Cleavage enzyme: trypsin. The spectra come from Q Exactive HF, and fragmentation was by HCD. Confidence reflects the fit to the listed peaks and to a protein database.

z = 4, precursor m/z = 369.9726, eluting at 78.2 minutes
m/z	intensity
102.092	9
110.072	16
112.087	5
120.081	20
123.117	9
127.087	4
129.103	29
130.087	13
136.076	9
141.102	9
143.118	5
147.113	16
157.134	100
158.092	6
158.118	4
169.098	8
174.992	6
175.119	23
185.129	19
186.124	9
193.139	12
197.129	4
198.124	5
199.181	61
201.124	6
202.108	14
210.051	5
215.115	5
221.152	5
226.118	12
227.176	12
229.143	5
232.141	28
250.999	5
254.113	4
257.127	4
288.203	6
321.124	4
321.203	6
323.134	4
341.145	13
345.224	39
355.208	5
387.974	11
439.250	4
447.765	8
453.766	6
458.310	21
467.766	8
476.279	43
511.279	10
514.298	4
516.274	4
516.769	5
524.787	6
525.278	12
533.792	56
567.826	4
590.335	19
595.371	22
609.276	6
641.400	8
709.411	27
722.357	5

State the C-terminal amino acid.
That is arginine (R).

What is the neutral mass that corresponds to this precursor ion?
The value is 1475.861 Da, the product of (m/z − 1.00728) and 4.

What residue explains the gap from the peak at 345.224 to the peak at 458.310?
With a residue mass of 113.084, leucine or isoleucine (L/I) matches the gap of 113.086.

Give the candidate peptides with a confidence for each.
AIIIDGK[Carbamidomethyl]NHLLGR - high, 90%

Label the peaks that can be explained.
y(1) at 175.119 | y(2) at 232.141 | y(3) at 345.224 | y(4) at 458.310 | y(5) at 595.371 | y(6) at 709.411 | y(6)++ at 355.208 | y(7)++ at 447.765 | y(8)++ at 476.279 | y(9)++ at 533.792 | y(10)++ at 590.335 | b(2) at 185.129 | y(1)-NH3 at 158.092 | y(2)-NH3 at 215.115 | y(7)-NH3++ at 439.250 | y(8)-NH3++ at 467.766 | y(9)-H2O++ at 524.787 | y(9)-NH3++ at 525.278 | a(2) at 157.134 | II-CO internal at 199.181 | II internal at 227.176 | immonium H at 110.072 | immonium R-NH3 at 112.087

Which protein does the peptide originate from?
Large ribosomal subunit protein uL13 (rpl-13A, Q27389, Caenorhabditis elegans), residues 7 to 19.

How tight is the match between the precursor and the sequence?
Against the calculated m/z of 369.9716, the error is +2.7 ppm.

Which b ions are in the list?
b2.

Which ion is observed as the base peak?
m/z 157.134 = a(2); the first 2 residues (AI), charge 1+, minus CO.